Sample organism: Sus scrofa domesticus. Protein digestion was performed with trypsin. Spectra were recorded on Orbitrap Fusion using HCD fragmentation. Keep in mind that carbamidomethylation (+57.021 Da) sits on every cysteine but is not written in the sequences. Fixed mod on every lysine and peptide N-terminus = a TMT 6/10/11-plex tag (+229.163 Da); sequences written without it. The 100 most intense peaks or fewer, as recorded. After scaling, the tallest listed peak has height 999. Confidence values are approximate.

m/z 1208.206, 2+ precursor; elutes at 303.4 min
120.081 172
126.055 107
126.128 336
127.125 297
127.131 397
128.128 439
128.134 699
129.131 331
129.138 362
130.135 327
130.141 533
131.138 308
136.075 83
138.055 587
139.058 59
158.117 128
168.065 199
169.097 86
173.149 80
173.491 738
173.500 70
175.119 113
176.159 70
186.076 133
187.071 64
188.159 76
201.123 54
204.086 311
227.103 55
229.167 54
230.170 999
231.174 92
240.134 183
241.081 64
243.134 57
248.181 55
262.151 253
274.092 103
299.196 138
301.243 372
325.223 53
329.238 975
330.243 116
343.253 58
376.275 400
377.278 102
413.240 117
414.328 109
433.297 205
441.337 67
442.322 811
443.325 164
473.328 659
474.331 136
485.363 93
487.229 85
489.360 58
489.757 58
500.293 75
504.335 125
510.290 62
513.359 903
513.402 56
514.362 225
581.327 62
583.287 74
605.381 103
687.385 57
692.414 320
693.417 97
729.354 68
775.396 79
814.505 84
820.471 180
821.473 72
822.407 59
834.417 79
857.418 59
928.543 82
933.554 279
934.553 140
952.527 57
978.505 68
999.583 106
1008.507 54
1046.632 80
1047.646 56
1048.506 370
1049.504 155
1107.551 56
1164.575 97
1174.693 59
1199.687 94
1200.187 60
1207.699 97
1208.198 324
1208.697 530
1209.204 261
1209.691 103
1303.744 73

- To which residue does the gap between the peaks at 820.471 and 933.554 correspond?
  Observed difference: 113.083. Matching residue: leucine or isoleucine (L/I). Residue mass: 113.084.

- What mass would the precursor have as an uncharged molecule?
  From (m/z − 1.00728) × 2 we get 2414.397 Da.

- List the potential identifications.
  VIAPGFNALEQILQSTAGK
Match confidence: 0.99

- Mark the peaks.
  whole tag (230.170), b1 (329.238), b3 (513.359), b2 (442.322), reporter (128.134), reporter (130.141), p++ isotope (1208.697), reporter (128.128), y1 (376.275), reporter (127.131), a1 (301.243), reporter (129.138), reporter (126.128), reporter (129.131), reporter (130.135), p++ (1208.198), y5 (692.414), reporter (131.138), reporter (127.125), y7 (933.554), p++ 2nd isotope (1209.204), b3 isotope (514.362), y2 (433.297), y6 (820.471), F immonium (120.081), b2 isotope (443.325), y7 isotope (934.553), y3 (504.335), b1 isotope (330.243), a2 (414.328), b8 (999.583), y4 (605.381), y1 isotope (377.278), y5 isotope (693.417), p-NH3++ (1199.687), a3 (485.363), whole tag isotope (231.174), internal AP (169.097), internal PGFNA (487.229), b6 (814.505), b7 (928.543), y8 (1046.632), y10 (1303.744), y6 isotope (821.473), p-NH3++ isotope (1200.187), y9 (1174.693), internal LE (243.134)

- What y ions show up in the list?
  y1, y2, y3, y4, y5, y6, y7, y8, y9 and y10.